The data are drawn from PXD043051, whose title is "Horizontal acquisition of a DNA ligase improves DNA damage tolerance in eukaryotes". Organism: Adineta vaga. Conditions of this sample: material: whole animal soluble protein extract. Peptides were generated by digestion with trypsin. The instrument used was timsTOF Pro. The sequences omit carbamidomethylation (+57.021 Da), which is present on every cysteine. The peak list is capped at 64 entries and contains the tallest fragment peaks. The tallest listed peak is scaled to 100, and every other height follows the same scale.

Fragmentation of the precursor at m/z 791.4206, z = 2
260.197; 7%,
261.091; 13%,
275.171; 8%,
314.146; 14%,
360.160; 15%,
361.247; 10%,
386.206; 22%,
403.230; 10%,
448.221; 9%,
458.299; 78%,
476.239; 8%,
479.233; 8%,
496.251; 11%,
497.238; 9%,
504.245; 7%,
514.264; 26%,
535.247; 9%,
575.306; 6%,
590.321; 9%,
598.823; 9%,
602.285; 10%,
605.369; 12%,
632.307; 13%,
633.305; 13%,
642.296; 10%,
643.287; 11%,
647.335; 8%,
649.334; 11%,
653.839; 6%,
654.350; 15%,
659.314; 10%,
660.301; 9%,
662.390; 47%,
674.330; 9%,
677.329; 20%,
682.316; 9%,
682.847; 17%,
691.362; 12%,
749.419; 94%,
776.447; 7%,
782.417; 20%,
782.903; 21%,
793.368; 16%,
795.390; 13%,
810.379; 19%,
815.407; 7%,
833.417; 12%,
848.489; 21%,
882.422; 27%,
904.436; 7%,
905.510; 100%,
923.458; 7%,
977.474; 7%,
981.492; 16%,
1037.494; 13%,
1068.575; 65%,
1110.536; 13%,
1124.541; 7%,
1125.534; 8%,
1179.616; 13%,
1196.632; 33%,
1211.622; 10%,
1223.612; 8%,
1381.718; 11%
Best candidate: SLGQQYGVSGFPTIK
Estimated probability: 0.99
Formula: C72H112N18O22
Calculated monoisotopic mass: 1580.8199 Da
Error: +4.3 ppm
Intensity explained: 68%
Backbone bonds with an ion: 11 of 14
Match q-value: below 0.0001
Observed mass: 1580.827 Da
Identified fragments:
* 260.197 = y2 +IK
* 361.247 = y3 +T
* 458.299 = y4 +P
* 605.369 = y5 +F
* 662.390 = y6 +G
* 749.419 = y7 +S
* 848.489 = y8 +V
* 905.510 = y9 +G
* 1068.575 = y10 +Y
* 1196.632 = y11 +Q
* 598.823 = y11++
* 1381.718 = y13 +GQ
* 691.362 = y13++
* 386.206 = b4
* 514.264 = b5 +Q
* 677.329 = b6 +Y
* 833.417 = b8 +GV
* 977.474 = b10 +SG
* 1124.541 = b11 +F
* 1179.616 = y11-NH3
* 653.839 = y12-H2O++
* 682.847 = y13-NH3++
* 496.251 = b5-H2O
* 497.238 = b5-NH3
* 659.314 = b6-H2O
* 660.301 = b6-NH3
* 815.407 = b8-H2O
* 649.334 = a6
* 782.417 = precursor-H2O++
* 782.903 = precursor-NH3++
* 314.146 = GQQ internal
* 448.221 = QYGV internal
Probably mixed in: AMETLNIQFGSTDR (2+, m/z 791.88): y5 535.247, y6 682.316, y7 810.379, y8 923.458